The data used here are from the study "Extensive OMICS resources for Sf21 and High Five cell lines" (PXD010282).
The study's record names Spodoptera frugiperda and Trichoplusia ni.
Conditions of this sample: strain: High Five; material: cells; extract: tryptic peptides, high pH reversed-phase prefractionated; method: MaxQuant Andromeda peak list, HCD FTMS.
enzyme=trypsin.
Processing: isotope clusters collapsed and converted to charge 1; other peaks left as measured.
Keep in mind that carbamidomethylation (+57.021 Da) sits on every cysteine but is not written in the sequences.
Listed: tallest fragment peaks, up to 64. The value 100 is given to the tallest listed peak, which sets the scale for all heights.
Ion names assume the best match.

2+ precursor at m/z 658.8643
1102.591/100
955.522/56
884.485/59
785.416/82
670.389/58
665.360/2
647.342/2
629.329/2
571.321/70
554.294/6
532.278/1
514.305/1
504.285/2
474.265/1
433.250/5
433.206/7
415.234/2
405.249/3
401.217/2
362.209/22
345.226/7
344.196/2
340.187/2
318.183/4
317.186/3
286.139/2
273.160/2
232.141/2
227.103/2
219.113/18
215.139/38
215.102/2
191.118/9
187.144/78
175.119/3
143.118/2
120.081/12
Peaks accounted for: [(1102.591, "y10"), (785.416, "y7"), (187.144, "a2"), (571.321, "y5"), (884.485, "y8"), (670.389, "y6"), (955.522, "y9"), (215.139, "b2"), (362.209, "b3"), (219.113, "internal FA"), (120.081, "imm. F"), (191.118, "internal FA-CO"), (345.226, "y3"), (433.206, "internal FAVD"), (554.294, "y5-NH3"), (318.183, "internal FAV"), (175.119, "y1"), (232.141, "y2"), (415.234, "b4-H2O"), (286.139, "internal AVD"), (629.329, "b6-H2O"), (215.102, "internal VD"), (344.196, "b3-H2O"), (340.187, "internal PEL"), (227.103, "internal PE"), (647.342, "b6"), (474.265, "y4"), (514.305, "b5-H2O")]
Interpretation: TIFAVDVPELGR
Match confidence: confident
Modifications: none; Chemical formula: C60H97N15O18; Calculated mass: 1315.7136 Da; Explained intensity: 97%; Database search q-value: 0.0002; Protein match: LOW QUALITY PROTEIN: baculoviral IAP repeat-containing protein 6-like (LOC113492500, A0A7E5VBV7); Taxon: Trichoplusia ni; Observed mass: 1315.714 Da; Stretches of unproven order: T1-I2